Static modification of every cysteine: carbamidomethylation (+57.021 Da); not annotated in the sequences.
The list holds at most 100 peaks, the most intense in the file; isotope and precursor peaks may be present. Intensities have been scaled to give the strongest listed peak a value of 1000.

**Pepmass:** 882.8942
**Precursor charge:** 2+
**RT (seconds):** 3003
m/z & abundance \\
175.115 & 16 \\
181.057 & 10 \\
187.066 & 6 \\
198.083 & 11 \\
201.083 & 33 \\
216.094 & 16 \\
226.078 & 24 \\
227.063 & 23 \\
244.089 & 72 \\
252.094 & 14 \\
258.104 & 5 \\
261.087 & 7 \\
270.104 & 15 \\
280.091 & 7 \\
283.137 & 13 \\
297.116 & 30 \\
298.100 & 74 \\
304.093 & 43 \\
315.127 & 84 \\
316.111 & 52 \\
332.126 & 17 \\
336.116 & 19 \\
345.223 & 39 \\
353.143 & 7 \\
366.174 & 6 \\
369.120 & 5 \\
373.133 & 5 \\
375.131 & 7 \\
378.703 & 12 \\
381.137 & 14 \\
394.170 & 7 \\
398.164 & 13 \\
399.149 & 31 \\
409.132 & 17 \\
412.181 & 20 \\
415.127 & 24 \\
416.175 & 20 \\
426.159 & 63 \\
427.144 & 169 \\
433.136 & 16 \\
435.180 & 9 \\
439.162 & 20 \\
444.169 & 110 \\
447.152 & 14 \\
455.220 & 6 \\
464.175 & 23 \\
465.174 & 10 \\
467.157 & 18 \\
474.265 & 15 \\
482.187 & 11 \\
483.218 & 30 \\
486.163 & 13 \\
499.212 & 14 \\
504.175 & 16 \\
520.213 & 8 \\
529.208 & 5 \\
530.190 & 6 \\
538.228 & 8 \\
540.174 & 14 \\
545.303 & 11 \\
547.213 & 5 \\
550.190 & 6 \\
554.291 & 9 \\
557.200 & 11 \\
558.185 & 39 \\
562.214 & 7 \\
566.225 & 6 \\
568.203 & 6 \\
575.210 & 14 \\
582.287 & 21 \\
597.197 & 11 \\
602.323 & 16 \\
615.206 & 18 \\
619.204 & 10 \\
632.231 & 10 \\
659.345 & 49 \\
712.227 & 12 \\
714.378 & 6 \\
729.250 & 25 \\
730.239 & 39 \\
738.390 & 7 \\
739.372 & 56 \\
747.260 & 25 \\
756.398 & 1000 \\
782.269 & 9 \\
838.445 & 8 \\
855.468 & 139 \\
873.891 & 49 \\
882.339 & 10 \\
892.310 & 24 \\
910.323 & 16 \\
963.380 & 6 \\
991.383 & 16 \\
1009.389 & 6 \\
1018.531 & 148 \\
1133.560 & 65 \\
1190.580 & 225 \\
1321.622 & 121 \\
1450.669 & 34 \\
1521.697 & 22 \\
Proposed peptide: QDAEMGDYVPGGAEAVR - firm, 99%
Calculated monoisotopic mass: 1763.7785 Da | Precursor mass error: -2.6 ppm | Bond coverage: 13 of 16 | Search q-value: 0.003 | Protein match: Head-tail connector protein (gp30, A9J7B4) | Residues: 300-316 | Observed mass: 1763.774 Da | Cleavage: one end was not made by the enzyme
Ion assignments: 216.094 = a2, 226.078 = b2-18, 227.063 = b2-17, 244.089 = b2, 283.137 = PGGA internal, 297.116 = b3-18, 298.100 = b3-17, 304.093 = MGD internal, 315.127 = b3, 316.111 = DAE internal, 332.126 = AEM internal, 336.116 = GDY internal, 345.223 = y3, 378.703 = y8(2+), 412.181 = PGGAE internal, 416.175 = a4, 426.159 = b4-18, 427.144 = b4-17, 433.136 = EMGD internal, 444.169 = b4, 447.152 = DAEM internal, 467.157 = MGDY internal, 474.265 = y4, 483.218 = PGGAEA internal, 545.303 = y5, 547.213 = a5, 557.200 = b5-18, 558.185 = b5-17, 575.210 = b5, 602.323 = y6, 615.206 = b6-17, 632.231 = b6, 659.345 = y7, 729.250 = b7-18, 730.239 = b7-17, 738.390 = y8-18, 739.372 = y8-17, 747.260 = b7, 756.398 = y8, 838.445 = y9-17, 855.468 = y9, 873.891 = p-18(2+), 892.310 = b8-18, 910.323 = b8, 991.383 = b9-18, 1009.389 = b9, 1018.531 = y10, 1133.560 = y11, 1190.580 = y12, 1321.622 = y13, 1450.669 = y14, 1521.697 = y15

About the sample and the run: This sample is of Pseudomonas phage LUZ19 origin. Cleavage enzyme: trypsin. Mass spectrometer: impact II.